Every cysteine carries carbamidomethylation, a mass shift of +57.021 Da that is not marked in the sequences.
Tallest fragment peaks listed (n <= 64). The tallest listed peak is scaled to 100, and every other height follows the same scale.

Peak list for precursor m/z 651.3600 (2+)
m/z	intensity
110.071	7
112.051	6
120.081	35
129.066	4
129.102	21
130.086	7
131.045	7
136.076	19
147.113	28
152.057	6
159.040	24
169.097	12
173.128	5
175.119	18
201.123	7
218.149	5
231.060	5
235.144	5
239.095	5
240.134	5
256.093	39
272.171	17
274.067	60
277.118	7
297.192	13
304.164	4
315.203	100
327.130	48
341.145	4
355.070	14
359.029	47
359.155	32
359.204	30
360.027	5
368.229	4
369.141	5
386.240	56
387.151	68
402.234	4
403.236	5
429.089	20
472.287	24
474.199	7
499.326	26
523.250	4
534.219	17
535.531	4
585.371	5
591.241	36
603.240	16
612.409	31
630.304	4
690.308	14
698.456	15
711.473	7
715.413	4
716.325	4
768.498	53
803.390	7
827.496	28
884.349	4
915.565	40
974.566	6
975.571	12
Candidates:
#1 (+43.01)-DDLFGVILAPAK (confidence 0.99)
Chemical formula: C60H96N14O18 | From protein: Solute carrier family 12 member 9 (SLC12A9, Q9BXP2) | Protein positions: 375-386 | Measured neutral mass: 1300.705 Da | Order not fixed by the main ion series: none
Fragment annotation: 120.081 = F immonium; 129.102 = y1-H2O; 130.086 = y1-NH3; 131.045 = a1; 147.113 = y1; 159.040 = b1; 169.097 = internal-AP; 201.123 = y2-NH3; 218.149 = y2; 240.134 = internal-APA; 274.067 = b2; 297.192 = y3-H2O; 304.164 = internal-FGV; 315.203 = y3; 359.155 = a3; 368.229 = y4-H2O; 369.141 = b3-H2O; 386.240 = y4; 387.151 = b3; 499.326 = y5; 534.219 = b4; 591.241 = b5; 612.409 = y6; 690.308 = b6; 711.473 = y7; 768.498 = y8; 803.390 = b7; 915.565 = y9

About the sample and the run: Species sampled: Homo sapiens. Tissue lysis, tryptic digestion, phosphopeptide enrichment, LC-MS/MS on a Q Exactive. Sample details: method: Q Exactive. Cleavage enzyme: trypsin. The peptide ions were fragmented by HCD.